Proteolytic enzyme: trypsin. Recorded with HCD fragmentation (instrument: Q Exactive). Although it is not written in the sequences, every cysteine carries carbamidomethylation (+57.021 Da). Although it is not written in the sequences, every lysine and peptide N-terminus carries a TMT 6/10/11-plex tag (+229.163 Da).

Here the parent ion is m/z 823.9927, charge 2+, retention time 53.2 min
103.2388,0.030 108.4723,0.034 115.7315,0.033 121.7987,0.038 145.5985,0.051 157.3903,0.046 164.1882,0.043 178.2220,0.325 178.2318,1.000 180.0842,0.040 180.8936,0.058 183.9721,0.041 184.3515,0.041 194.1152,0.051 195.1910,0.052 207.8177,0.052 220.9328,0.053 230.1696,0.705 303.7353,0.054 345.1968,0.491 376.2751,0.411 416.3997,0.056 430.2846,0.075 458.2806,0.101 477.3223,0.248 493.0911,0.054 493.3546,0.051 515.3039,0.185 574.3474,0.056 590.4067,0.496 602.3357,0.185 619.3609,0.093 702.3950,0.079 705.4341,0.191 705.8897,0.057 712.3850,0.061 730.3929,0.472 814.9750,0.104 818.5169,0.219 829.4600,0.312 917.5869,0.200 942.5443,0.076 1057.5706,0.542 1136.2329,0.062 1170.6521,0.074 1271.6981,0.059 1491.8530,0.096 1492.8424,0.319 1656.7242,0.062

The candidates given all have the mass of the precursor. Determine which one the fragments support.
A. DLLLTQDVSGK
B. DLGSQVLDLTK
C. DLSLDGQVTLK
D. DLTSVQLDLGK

Option B.

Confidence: confident
Assigned peaks: {"y1": 376.2751, "y2": 477.3223, "y3": 590.4067, "y4": 705.4341, "y5": 818.5169, "y6": 917.5869, "b1": 345.1968, "b2": 458.2806, "b3": 515.3039, "b4": 602.3357, "b5": 730.3929, "b6": 829.4600, "b7": 942.5443, "b8": 1057.5706, "b9": 1170.6521, "b10": 1271.6981, "b5-H2O": 712.3850, "a2": 430.2846, "a5": 702.3950, "intact tag": 230.1696}